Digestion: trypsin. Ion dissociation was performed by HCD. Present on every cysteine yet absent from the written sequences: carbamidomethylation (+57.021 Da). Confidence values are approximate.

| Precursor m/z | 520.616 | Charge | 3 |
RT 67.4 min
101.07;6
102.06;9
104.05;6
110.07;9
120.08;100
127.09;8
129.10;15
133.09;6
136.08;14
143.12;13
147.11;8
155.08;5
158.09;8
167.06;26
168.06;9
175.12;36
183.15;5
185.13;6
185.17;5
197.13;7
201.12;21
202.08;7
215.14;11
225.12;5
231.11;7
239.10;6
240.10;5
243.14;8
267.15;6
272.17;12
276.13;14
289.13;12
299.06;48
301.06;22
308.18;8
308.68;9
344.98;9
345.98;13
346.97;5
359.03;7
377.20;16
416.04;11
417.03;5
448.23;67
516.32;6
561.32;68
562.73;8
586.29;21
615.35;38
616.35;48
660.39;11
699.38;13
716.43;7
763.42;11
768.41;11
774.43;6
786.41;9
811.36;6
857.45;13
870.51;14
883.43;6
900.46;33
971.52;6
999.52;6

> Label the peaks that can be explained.
  175.12 y1 +R
  377.20 y3 +AM
  448.23 y4 +A
  561.32 y5 +L
  660.39 y6 +V
  774.43 y7 +N
  586.29 b4
  699.38 b5 +L
  786.41 b6 +S
  900.46 b7 +N
  999.52 b8 +V
  158.09 y1-NH3
  289.13 y2-NH3
  768.41 b6-H2O
  883.43 b7-NH3
  971.52 a8
  102.06 immonium E
  104.05 immonium M

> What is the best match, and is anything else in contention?
(+43.01)-KREELSNVLAAMR
Assignment confidence: 98%

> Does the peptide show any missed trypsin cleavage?
Yes; the enzyme missed 2, after K1 and R2.